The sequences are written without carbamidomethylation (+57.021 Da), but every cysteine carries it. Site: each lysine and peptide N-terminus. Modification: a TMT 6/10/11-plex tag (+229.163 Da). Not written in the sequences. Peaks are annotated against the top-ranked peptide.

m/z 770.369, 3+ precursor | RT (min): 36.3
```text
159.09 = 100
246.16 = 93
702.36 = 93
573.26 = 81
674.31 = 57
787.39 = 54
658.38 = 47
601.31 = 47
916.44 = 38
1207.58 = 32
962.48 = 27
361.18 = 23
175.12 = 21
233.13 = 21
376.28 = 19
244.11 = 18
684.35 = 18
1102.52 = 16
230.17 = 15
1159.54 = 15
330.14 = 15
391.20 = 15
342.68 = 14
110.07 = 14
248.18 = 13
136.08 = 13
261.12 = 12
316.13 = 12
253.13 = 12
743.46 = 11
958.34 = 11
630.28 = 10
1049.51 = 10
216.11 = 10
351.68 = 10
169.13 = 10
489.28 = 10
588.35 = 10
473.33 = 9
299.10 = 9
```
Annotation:
136.08  imm(Y)
159.09  imm(W)
175.12  y1
216.11  int(GW-CO)
230.17  whole tag
233.13  int(PY-CO)
244.11  int(GW)
246.16  y2
261.12  int(PY)
316.13  int(WE)
361.18  y3
573.26  y5
601.31  b4
674.31  y6
684.35  b5-H2O
702.36  b5
787.39  y7
916.44  y8
962.48  b7
1049.51  b8
1102.52  y9
1159.54  y10
1207.58  b10
Proposed peptide: AGQDTPYSTGWELTPDDAR, 0.99
Mods: only the fixed ones | Elemental formula: C97[13C]4H150N25[15N]O36 | Calculated mass: 2308.0811 Da | Cleavages seen: 13 of 18 | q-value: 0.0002 | Protein match: Formylglycine-generating enzyme family protein (DQK91_00645, A0A6P1ZPN7) | Organism: Oceanidesulfovibrio marinus | Observed mass: 2308.085 Da

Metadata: The sample was prepared from Oceanidesulfovibrio marinus. Sample details: run type: fraction series; strain: CS1; material: cells. Cleaved with trypsin. Instrument used: Q Exactive Plus. Fragmentation used: HCD.